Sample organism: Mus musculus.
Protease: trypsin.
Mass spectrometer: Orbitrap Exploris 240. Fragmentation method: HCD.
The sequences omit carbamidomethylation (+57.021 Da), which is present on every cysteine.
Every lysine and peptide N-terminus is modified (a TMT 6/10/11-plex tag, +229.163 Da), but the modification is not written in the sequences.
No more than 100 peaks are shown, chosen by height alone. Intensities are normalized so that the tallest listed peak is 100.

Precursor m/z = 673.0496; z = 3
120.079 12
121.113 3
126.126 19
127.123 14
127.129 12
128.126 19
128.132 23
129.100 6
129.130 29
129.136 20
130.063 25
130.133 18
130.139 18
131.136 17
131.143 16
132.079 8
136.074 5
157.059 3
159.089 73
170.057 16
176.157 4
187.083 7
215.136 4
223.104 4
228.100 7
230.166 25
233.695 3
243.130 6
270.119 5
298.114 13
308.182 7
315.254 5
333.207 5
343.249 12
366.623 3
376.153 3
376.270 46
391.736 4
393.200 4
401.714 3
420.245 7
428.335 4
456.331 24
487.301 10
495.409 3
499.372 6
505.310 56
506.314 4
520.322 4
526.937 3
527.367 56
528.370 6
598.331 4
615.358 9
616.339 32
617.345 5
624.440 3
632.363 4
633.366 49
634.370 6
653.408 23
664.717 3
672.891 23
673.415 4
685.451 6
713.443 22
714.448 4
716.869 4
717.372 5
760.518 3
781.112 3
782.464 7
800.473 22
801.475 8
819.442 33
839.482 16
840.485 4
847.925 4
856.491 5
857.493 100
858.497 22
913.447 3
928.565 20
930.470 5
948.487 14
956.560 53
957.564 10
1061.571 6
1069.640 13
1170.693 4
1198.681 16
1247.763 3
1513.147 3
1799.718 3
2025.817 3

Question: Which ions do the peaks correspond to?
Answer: 376.270 [y1 +K] | 505.310 [y2 +E] | 633.366 [y3 +Q] | 819.442 [y4 +W] | 948.487 [y5 +E] | 1061.571 [y6 +L] | 343.249 [b1 +L] | 456.331 [b2 +L] | 527.367 [b3 +A] | 713.443 [b4 +W] | 800.473 [b5 +S] | 857.493 [b6 +G] | 956.560 [b7 +V] | 1069.640 [b8 +L] | 1198.681 [b9 +E] | 487.301 [y2-H2O] | 615.358 [y3-H2O] | 616.339 [y3-NH3] | 308.182 [y3-H2O^2] | 401.714 [y4-NH3^2] | 930.470 [y5-H2O] | 782.464 [b5-H2O] | 839.482 [b6-H2O] | 315.254 [a1] | 428.335 [a2] | 499.372 [a3] | 685.451 [a4] | 928.565 [a7] | 1170.693 [a9] | 215.136 [internal-LE-CO] | 243.130 [internal-LE] | 159.089 [imm W] | 230.166 [cleaved tag] | 126.126 [reporter ion] | 127.123 [reporter ion] | 127.129 [reporter ion] | 128.126 [reporter ion] | 128.132 [reporter ion] | 129.130 [reporter ion] | 129.136 [reporter ion] | 130.133 [reporter ion] | 130.139 [reporter ion] | 131.136 [reporter ion] | 131.143 [reporter ion] | 506.314 [y2+i] | 528.370 [b3+i] | 617.345 [y3-NH3+i] | 634.370 [y3+i] | 714.448 [b4+i] | 801.475 [b5+i] | 840.485 [b6-H2O+i] | 858.497 [b6+i] | 957.564 [b7+i]

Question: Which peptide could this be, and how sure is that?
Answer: LLAWSGVLEWQEK, 99%